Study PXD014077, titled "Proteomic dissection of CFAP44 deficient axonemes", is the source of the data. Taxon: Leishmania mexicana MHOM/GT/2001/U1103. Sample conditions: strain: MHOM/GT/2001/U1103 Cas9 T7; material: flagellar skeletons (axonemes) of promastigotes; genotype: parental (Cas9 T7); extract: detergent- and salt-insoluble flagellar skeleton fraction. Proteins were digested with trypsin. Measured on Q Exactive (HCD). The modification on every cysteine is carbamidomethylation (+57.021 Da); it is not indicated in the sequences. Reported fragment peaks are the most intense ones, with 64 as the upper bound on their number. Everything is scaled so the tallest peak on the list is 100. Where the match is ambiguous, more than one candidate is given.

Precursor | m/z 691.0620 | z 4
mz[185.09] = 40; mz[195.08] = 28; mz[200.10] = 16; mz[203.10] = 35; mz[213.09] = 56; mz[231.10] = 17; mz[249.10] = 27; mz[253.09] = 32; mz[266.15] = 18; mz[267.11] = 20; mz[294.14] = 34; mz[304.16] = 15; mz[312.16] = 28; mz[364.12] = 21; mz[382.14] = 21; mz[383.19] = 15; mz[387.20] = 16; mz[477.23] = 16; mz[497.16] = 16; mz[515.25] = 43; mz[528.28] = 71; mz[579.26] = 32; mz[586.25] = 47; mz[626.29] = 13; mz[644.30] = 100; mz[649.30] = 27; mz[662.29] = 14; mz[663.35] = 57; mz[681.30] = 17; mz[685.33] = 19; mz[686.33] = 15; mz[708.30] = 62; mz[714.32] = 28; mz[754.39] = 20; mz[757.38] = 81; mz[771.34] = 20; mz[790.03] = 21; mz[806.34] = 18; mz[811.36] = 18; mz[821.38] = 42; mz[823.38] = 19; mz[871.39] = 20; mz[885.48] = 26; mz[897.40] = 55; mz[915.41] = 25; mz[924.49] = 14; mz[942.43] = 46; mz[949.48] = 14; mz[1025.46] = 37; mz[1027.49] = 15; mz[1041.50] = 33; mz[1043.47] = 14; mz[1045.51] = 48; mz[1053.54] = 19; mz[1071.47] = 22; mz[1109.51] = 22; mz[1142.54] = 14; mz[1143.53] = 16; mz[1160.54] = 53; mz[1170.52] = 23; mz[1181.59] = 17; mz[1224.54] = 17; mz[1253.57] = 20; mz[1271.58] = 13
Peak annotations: 304.16 y_2+ +ER, 579.26 y_4+ +QM[Oxidation], 708.30 y_5+ +E, 821.38 y_6+ +I, 949.48 y_7+ +K, 1109.51 y_8+ +C, 1224.54 y_9+ +D, 681.30 y_10++ +H, 811.36 y_19+++, 231.10 b_2+ +ET, 915.41 b_8+, 1043.47 b_9+ +Q, 1271.58 b_11+ +LD, 387.20 y_3-CH4SO+, 515.25 y_4-CH4SO+, 644.30 y_5-CH4SO+, 757.38 y_6-CH4SO+, 885.48 y_7-CH4SO+, 1045.51 y_8-CH4SO+, 1160.54 y_9-CH4SO+, 649.30 y_10-CH4SO++, 213.09 b_2-H2O+, 312.16 b_3-H2O+, 383.19 b_4-H2O+, 897.40 b_8-H2O+, 1025.46 b_9-H2O+, 1253.57 b_11-H2O+, 203.10 a_2+, 364.12 int(DEH-H2O), 382.14 int(DEH), 497.16 int(DEHD)
Likeliest peptide: ETVAQRDDQLDEHDCKIEQM[Oxidation]ER [99%]
PTMs: oxidation on M20
Formula: C109H177N35O45S2
Monoisotopic mass: 2760.2079 Da
Precursor error: +4.0 ppm
From protein: Uncharacterized protein (LMXM_23_0080, E9AW08)
Order not shown by the fragments: E1-T2, A4-D8, L10-D11, Q19-M20, E21-R22